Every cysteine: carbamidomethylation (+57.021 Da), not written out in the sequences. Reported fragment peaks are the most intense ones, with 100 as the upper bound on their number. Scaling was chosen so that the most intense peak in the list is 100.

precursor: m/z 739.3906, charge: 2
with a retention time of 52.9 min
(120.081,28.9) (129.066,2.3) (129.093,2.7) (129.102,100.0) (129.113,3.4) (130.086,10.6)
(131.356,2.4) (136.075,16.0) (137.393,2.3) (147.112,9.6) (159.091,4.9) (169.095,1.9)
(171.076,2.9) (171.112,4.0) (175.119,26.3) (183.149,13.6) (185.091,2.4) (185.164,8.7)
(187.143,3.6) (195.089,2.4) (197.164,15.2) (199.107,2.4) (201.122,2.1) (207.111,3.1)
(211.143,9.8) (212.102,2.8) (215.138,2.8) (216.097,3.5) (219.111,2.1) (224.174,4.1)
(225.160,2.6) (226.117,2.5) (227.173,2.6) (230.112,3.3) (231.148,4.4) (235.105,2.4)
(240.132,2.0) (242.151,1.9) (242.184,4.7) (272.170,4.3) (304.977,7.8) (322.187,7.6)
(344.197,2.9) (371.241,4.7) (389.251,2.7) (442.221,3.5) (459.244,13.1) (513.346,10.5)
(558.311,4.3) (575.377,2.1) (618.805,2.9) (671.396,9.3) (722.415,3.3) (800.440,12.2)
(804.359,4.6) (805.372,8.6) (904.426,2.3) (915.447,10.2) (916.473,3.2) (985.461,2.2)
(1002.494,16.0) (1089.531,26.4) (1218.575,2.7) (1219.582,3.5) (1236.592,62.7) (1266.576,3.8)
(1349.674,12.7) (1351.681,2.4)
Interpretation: KIFSSDELVHFR
P(correct): 0.99
Modified residues: none | Theoretical neutral mass: 1476.7725 Da | Intensity explained: 45% | Cleavages seen: 10 of 11 | Protein match: Midasin (Mdn1, A2ANY6) | Protein positions: 208-219 | Taxon: Mus musculus
Labelled peaks: [(120.081, "imm(F)"), (129.113, "imm(R)"), (175.119, "y1"), (207.111, "int(FS-CO)"), (224.174, "b2-H2O"), (225.160, "b2-NH3"), (235.105, "int(FS)"), (242.184, "b2"), (322.187, "y2"), (371.241, "b3-H2O"), (389.251, "b3"), (442.221, "y3-NH3"), (459.244, "y3"), (558.311, "y4"), (618.805, "y10 2+"), (671.396, "y5"), (800.440, "y6"), (985.461, "y8-NH3"), (1002.494, "y8"), (1089.531, "y9"), (1218.575, "y10-H2O"), (1219.582, "y10-NH3"), (1236.592, "y10"), (1349.674, "y11")]

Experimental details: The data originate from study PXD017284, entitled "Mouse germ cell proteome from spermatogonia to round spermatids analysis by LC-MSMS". The sample is from Mus musculus. Sample details: material: male germ cells; fraction: fraction 4. The protease here was trypsin. The spectra come from Q Exactive HF, and fragmentation was by HCD.